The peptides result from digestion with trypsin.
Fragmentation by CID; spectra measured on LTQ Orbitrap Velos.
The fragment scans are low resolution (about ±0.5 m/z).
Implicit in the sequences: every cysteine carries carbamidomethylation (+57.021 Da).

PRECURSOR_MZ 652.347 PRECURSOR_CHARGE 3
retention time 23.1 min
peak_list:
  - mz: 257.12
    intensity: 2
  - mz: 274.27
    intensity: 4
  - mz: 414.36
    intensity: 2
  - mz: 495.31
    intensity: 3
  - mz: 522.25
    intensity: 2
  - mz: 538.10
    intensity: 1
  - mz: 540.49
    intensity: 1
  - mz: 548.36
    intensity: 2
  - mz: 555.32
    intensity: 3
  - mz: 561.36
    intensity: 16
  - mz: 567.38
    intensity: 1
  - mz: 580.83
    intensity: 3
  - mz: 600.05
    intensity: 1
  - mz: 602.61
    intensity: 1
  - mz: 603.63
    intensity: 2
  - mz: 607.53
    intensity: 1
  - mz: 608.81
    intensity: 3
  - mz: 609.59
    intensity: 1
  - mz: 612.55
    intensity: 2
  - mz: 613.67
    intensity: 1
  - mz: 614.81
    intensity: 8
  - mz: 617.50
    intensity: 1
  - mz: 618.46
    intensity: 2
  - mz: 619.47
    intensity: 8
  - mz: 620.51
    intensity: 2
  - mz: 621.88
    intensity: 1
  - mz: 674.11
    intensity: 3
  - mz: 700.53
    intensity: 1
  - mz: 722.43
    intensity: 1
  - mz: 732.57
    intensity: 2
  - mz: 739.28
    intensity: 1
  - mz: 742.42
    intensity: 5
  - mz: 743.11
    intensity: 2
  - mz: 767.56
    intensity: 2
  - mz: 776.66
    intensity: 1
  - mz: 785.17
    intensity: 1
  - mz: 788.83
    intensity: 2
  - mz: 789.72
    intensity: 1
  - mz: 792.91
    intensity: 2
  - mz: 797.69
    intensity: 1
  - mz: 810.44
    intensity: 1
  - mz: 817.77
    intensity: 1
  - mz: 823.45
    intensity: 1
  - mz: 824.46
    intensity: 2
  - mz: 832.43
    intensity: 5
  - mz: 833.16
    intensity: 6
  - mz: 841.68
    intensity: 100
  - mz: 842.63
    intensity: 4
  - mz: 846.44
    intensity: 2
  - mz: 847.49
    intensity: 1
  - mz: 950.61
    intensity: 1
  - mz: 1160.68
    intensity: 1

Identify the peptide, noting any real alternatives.
1) LCPTHADSLNNLANIK(+8)R(+10)	secure

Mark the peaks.
274.27 = b(2) | 495.31 = y(13)+++ | 548.36 = y(4) | 555.32 = b(10)++ | 561.36 = y(15)+++ | 580.83 = y(10)++ | 612.55 = b(11)++ | 614.81 = y(16)+++ | 619.47 = y(5) | 620.51 = y(5) isotope | 674.11 = y(12)++ | 732.57 = y(6) | 742.42 = y(13)++ | 792.91 = y(14)++ | 832.43 = y(15)-H2O++ | 841.68 = y(15)++

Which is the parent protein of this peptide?
UDP-N-acetylglucosamine--peptide N-acetylglucosaminyltransferase 110 kDa subunit (Ogt, Q8CGY8), residues 322 to 338.